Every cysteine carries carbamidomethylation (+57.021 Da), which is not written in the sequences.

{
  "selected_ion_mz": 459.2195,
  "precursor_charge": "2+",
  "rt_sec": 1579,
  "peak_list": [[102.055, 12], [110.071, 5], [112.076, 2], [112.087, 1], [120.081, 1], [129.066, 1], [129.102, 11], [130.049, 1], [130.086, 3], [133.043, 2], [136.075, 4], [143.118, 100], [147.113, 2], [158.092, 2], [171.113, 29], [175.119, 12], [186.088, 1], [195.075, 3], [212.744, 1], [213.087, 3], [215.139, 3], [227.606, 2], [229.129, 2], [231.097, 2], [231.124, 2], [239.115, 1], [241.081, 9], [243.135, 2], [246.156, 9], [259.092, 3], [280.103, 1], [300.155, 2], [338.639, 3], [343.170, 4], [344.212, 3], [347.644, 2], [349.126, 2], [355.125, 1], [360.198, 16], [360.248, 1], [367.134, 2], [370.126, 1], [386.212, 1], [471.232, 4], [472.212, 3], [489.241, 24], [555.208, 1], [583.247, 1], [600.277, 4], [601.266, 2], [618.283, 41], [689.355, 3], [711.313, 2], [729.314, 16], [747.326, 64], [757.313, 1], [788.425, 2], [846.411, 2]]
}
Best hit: GLEEENAR (very high)
Modified residues: none
Calculated mass: 916.4250 Da
Backbone bonds with an ion: 6 of 7
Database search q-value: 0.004
From protein: Pre-B-cell leukemia transcription factor-interacting protein 1 (Pbxip1, Q3TVI8)
Species: Mus musculus
Precursor neutral mass: 916.424 Da
Assigned peaks: y1 (175.119) | y2 (246.156) | y3 (360.198) | y4 (489.241) | y5 (618.283) | y6 (747.326) | b2 (171.113) | b3 (300.155) | y1-17 (158.092) | y2-17 (229.129) | y3-17 (343.170) | y4-18 (471.232) | y4-17 (472.212) | y5-18 (600.277) | y6-18 (729.314) | a2 (143.118) | internal-NA (186.088) | internal-LE-28 (215.139) | internal-EE-28 (231.097) | internal-EE-18 (241.081) | internal-LE (243.135) | internal-EE (259.092) | imm E (102.055) | imm R-17 (112.087)

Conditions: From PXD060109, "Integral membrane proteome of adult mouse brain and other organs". This one is from Mus musculus. Experimental condition: genotype: wild type; material: skeletal muscle; extract: integral membrane fraction (carbonate-extracted); time: adult. Digestion of the proteins employed trypsin.